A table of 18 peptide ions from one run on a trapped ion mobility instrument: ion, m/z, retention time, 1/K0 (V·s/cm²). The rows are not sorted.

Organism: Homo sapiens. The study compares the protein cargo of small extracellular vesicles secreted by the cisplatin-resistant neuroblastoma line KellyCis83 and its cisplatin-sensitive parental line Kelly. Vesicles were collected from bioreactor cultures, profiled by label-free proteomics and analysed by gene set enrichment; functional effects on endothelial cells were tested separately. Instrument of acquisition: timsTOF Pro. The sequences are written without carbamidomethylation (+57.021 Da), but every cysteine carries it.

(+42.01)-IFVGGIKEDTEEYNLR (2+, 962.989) RT 46.6 min; 1/K0 = 1.228
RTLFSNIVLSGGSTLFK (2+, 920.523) RT 45.8 min; 1/K0 = 1.154
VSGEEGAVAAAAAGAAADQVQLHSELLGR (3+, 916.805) RT 42.6 min; 1/K0 = 1.132
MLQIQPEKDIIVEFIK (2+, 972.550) RT 48.4 min; 1/K0 = 1.233
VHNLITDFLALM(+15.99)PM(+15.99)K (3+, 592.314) RT 48.7 min; 1/K0 = 0.858
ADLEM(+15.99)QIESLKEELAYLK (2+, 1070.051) RT 53.1 min; 1/K0 = 1.292
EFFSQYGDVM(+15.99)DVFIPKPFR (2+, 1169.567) RT 49.3 min; 1/K0 = 1.273
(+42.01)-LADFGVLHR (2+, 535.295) RT 34.0 min; 1/K0 = 0.871
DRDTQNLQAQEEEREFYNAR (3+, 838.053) RT 22.0 min; 1/K0 = 0.960
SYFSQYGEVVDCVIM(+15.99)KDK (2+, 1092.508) RT 41.9 min; 1/K0 = 1.304
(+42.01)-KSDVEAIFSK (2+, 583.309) RT 26.8 min; 1/K0 = 0.886
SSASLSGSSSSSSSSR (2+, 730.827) RT 8.0 min; 1/K0 = 0.969
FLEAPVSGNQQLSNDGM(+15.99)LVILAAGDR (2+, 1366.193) RT 46.1 min; 1/K0 = 1.316
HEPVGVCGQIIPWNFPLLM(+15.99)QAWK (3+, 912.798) RT 56.9 min; 1/K0 = 0.996
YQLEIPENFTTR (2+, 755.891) RT 38.1 min; 1/K0 = 1.018
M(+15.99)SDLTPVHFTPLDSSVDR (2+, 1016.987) RT 34.7 min; 1/K0 = 1.162
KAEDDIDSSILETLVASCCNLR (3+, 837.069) RT 49.8 min; 1/K0 = 1.043
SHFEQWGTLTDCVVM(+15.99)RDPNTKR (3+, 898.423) RT 27.0 min; 1/K0 = 1.056